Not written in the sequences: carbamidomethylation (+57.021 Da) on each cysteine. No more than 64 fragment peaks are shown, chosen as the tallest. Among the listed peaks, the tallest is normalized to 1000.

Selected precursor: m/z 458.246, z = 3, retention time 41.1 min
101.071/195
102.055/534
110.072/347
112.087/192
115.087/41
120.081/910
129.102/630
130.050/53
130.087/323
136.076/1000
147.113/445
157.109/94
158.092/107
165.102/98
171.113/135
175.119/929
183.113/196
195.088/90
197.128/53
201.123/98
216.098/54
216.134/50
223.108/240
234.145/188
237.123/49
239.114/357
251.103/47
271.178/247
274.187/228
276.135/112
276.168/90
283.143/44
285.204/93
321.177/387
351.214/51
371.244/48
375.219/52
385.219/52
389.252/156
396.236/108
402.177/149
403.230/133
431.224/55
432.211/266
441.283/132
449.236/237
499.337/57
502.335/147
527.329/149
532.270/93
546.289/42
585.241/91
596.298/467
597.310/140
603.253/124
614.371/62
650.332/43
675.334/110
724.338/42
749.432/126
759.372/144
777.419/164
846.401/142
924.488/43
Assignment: RKLESYFQSSK - 0.99
Formula: C61H97N17O19; Calculated mass: 1371.7147 Da; Share of listed intensity explained: 60%; Bonds covered: 8 of 10; Measured neutral mass: 1371.716 Da; Stretches of unproven order: R1-K2, L3-E4
Fragment assignments: 101.071 = imm Q, 102.055 = imm E, 112.087 = imm R-NH3, 120.081 = imm F, 129.102 = y1-H2O, 130.087 = y1-NH3, 136.076 = imm Y, 147.113 = y1, 216.098 = QS internal, 216.134 = y2-H2O, 223.108 = SY-CO internal, 234.145 = y2, 251.103 = SY internal, 276.135 = FQ internal, 285.204 = b2, 321.177 = y3, 431.224 = y4-H2O, 432.211 = y4-NH3, 449.236 = y4, 499.337 = a4, 527.329 = b4, 596.298 = y5, 614.371 = b5, 749.432 = a6, 759.372 = y6, 777.419 = b6, 846.401 = y7, 924.488 = b7

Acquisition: organism=Homo sapiens. Sample details: material: cell line; strain: OVCAR5. Protease: trypsin. Tandem mass spectra were obtained by HCD.